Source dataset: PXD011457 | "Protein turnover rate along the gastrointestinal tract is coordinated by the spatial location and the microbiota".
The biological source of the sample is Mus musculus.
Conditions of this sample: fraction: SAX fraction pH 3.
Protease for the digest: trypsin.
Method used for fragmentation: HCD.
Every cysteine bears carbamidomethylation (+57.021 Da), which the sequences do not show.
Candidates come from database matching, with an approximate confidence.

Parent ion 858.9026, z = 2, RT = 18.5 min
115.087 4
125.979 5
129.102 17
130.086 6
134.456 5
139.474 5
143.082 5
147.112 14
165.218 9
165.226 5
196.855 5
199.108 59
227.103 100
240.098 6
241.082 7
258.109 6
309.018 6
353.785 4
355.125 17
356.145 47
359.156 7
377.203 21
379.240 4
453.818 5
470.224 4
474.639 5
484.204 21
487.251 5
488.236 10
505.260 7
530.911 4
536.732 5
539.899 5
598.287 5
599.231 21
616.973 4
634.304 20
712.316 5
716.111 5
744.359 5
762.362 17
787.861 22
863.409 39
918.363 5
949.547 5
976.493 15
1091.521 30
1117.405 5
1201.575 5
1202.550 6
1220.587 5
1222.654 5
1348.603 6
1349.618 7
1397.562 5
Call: AAPEEQDLTQEQTEK, almost certain
Modifications: none; Elemental formula: C70H113N19O31; Calculated monoisotopic mass: 1715.7850 Da; Precursor error: +3.3 ppm; Cleavages seen: 9 of 14; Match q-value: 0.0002; Measured neutral mass: 1715.791 Da; Order not shown by the fragments: P3-Q6, T13-E14
Matched peaks:
mz,ion
115.087,a2
129.102,y1-H2O
130.086,y1-NH3
143.082,b2
147.112,y1
356.145,internal PEE
359.156,internal TQE
377.203,y3
484.204,internal PEEQ
487.251,y4-H2O
488.236,y4-NH3
505.260,y4
599.231,internal PEEQD
634.304,y5
712.316,internal PEEQDL
762.362,y6
787.861,y13++
863.409,y7
976.493,y8
1091.521,y9
1201.575,y10-H2O
1202.550,y10-NH3